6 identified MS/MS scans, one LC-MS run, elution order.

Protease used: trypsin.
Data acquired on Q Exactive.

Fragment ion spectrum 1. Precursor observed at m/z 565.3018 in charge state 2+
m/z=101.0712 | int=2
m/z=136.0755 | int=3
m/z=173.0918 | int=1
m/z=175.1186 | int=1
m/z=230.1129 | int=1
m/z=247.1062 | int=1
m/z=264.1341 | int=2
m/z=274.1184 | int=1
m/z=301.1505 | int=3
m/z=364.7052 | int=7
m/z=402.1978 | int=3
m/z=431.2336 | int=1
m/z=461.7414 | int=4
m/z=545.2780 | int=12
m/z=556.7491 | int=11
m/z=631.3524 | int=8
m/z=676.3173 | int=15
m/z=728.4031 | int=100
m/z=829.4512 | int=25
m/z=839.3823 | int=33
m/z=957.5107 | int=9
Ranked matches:
1) TAQTPGGTGALR (high)
Formula: C46H80N16O17
Explained intensity: 66%
Order not shown by the fragments: T1-A2, G6-L11
Peaks accounted for: y8 = 728.4031, y9 = 829.4512, y10 = 957.5107, y7 = 631.3524, y8(2+) = 364.7052, b3 = 301.1505, b4 = 402.1978, Imm-Q = 101.0712, b2 = 173.0918, int(QT) = 230.1129, y1 = 175.1186
Probably mixed in: QYYMNQQR (2+), giving y3 = 431.2336, y4 = 545.2780, y5 = 676.3173, y6 = 839.3823

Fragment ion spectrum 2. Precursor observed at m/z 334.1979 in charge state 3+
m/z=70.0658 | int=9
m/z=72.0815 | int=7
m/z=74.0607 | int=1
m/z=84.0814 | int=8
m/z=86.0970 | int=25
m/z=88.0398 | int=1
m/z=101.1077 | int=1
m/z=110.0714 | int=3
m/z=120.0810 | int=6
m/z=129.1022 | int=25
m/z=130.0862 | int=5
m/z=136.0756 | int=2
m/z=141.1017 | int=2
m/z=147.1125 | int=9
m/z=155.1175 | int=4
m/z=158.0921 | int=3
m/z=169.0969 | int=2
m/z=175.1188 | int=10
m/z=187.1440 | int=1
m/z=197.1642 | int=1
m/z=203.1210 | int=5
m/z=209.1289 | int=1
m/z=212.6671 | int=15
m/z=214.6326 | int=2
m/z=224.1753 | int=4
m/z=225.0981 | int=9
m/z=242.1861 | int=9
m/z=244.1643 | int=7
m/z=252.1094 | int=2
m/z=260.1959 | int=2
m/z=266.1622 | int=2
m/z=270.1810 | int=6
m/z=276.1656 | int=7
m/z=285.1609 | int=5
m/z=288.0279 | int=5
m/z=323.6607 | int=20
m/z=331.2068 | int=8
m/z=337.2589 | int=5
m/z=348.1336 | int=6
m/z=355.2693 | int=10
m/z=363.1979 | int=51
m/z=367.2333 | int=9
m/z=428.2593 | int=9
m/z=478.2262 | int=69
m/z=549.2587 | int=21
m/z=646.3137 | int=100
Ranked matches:
1) IKLPADSTR (very high)
Formula: C43H77N13O14
Explained intensity: 69%
Order not shown by the fragments: I1-K2
Peaks accounted for: y6 = 646.3137, y4 = 478.2262, y3 = 363.1979, Imm-L/I = 86.0970, y5 = 549.2587, y6(2+) = 323.6607, b3 = 355.2693, y1 = 175.1188, b2 = 242.1861, Imm-P = 70.0658, Imm-K-NH3 = 84.0814, y2 = 276.1656, b3-H2O = 337.2589, b2-H2O = 224.1753, y1-NH3 = 158.0921, int(PA) = 169.0969, int(PA-CO) = 141.1017, Imm-T = 74.0607, Imm-D = 88.0398, Imm-K = 101.1077

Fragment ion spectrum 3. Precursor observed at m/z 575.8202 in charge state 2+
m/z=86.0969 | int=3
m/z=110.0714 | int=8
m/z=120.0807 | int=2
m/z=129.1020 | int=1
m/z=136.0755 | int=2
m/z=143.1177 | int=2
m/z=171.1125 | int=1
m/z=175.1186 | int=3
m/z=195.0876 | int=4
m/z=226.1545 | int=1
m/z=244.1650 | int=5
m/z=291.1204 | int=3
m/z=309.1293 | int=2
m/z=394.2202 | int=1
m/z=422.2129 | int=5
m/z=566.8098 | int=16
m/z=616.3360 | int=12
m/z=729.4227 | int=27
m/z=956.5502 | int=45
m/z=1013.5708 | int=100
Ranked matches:
1) HGNILEIAQR (very high)
Formula: C49H83N17O15
Explained intensity: 94%
Order not shown by the fragments: E6-Q9
Peaks accounted for: y9 = 1013.5708, y8 = 956.5502, y6 = 729.4227, parent-H2O(2+) = 566.8098, y5 = 616.3360, Imm-H = 110.0714, b4 = 422.2129, b2 = 195.0876, b3-H2O = 291.1204, Imm-L/I = 86.0969, y1 = 175.1186, b3 = 309.1293, a4 = 394.2202

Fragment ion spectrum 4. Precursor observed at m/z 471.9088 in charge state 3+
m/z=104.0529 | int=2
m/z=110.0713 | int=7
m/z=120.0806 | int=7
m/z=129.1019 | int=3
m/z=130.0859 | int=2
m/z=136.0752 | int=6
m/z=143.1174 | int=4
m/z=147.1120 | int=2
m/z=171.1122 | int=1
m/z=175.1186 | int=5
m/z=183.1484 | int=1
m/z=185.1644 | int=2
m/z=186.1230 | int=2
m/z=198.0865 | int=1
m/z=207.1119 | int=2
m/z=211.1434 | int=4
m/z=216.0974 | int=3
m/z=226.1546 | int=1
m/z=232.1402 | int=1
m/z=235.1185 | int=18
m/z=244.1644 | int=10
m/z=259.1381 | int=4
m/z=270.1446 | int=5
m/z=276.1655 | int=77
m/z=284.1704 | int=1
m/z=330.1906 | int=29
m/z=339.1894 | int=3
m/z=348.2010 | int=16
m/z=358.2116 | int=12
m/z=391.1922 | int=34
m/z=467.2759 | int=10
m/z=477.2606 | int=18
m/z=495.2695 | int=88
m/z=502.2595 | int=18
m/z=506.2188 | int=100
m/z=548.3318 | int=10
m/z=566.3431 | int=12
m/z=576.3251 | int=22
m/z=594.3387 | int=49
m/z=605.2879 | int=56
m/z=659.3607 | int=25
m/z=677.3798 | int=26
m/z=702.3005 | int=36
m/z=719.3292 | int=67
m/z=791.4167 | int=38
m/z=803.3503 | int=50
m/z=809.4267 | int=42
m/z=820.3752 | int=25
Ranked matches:
1) HPLFVTNVDDTR (very high)
Formula: C62H96N18O20
Explained intensity: 90%
Order not shown by the fragments: H1-P2
Peaks accounted for: y4 = 506.2188, b4 = 495.2695, y2 = 276.1655, y6 = 719.3292, y5 = 605.2879, y7-NH3 = 803.3503, b5 = 594.3387, b7 = 809.4267, b7-H2O = 791.4167, y6-NH3 = 702.3005, y3 = 391.1922, b3-H2O = 330.1906, b6-H2O = 677.3798, y7 = 820.3752, b5-H2O = 576.3251, b4-H2O = 477.2606, b2 = 235.1185, b3 = 348.2010, int(PLF) = 358.2116, a5 = 566.3431, a4 = 467.2759, Imm-H = 110.0713, Imm-F = 120.0806, y1 = 175.1186, int(PL) = 211.1434, y2-NH3 = 259.1381, int(TN) = 216.0974, b6-H2O(2+) = 339.1894, int(PL-CO) = 183.1484, int(TN-H2O) = 198.0865

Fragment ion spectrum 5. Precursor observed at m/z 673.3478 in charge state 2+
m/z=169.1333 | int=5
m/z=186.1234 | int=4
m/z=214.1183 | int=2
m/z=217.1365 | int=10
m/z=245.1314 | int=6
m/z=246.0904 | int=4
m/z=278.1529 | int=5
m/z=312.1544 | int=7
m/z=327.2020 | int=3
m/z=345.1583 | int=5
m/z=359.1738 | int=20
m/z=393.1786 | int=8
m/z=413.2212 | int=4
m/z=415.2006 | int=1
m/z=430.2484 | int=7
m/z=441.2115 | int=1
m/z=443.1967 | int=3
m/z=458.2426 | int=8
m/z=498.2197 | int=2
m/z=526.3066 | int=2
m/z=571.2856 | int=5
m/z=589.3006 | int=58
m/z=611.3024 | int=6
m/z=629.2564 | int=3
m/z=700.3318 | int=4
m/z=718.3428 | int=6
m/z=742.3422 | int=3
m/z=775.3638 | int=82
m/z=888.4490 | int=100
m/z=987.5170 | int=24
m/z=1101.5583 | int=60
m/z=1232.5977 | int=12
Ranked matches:
1) IMNVLGEPVDMK (very high)
Formula: C58H100N14O18S2
Explained intensity: 94%
Order not shown by the fragments: P8-V9, M11-K12
Peaks accounted for: y8 = 888.4490, y7 = 775.3638, y10 = 1101.5583, y5 = 589.3006, y9 = 987.5170, b3 = 359.1738, y11 = 1232.5977, a2 = 217.1365, y3 = 393.1786, b4 = 458.2426, int(PVD) = 312.1544, a4 = 430.2484, b2 = 245.1314, y6 = 718.3428, int(MNV) = 345.1583, y2 = 278.1529, y5-H2O = 571.2856, y6-H2O = 700.3318, int(MN) = 246.0904, int(NV-CO) = 186.1234, int(PVDM) = 443.1967, int(NVL) = 327.2020, int(NV) = 214.1183, b4-NH3 = 441.2115

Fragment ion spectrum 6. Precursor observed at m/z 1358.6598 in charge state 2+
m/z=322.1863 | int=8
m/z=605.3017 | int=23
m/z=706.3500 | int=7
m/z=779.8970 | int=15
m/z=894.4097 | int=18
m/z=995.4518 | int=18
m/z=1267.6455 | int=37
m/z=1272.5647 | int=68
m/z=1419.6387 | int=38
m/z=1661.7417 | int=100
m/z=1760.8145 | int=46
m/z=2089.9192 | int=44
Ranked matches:
1) VLIEATSNQVNQFGGYTGMTPADFR (high)
Formula: C119H182N32O39S
Explained intensity: 88%
Order not shown by the fragments: V1-T6, S7-Q9, N11-Q12, G14-Y16, G18-M19, P21-D23, F24-R25
Peaks accounted for: y15 = 1661.7417, y12 = 1272.5647, y16 = 1760.8145, y19 = 2089.9192, y13 = 1419.6387, y5 = 605.3017, y8 = 894.4097, y9 = 995.4518, y2 = 322.1863, y6 = 706.3500